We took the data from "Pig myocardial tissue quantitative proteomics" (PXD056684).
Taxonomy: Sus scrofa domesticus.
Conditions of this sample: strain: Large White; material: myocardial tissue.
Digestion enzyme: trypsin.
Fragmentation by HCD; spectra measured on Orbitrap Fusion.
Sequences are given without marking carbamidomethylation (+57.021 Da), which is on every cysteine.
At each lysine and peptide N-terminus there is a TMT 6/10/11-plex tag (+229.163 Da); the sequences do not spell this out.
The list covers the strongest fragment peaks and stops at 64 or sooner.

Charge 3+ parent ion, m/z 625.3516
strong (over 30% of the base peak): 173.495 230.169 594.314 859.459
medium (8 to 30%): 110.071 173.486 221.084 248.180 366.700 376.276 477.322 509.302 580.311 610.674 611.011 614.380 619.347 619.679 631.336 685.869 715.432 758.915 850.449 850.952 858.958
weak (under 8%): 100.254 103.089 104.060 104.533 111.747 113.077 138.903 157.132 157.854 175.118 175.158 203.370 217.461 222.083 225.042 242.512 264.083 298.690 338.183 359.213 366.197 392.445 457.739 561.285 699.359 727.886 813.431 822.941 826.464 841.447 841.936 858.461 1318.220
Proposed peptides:
  ESERVTVETHTK (99%)
Modifications: only the fixed ones
Chemical formula: C74[13C]8H138N20[15N]2O27
Calculated mass: 1873.0311 Da
Explained intensity: 30%
Bonds covered: 6 of 11
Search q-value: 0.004
Precursor neutral mass: 1873.033 Da
Matched peaks: 110.071: H immonium, 230.169: cleaved tag, 298.690: y3-18^2, 359.213: b1, 366.197: b4^2, 376.276: y1, 457.739: b6-17^2, 477.322: y2, 580.311: b8^2, 614.380: y3, 619.347: p-18^3, 619.679: p-17^3, 699.359: b10^2, 715.432: y4, 813.431: b5-17, 826.464: y5-18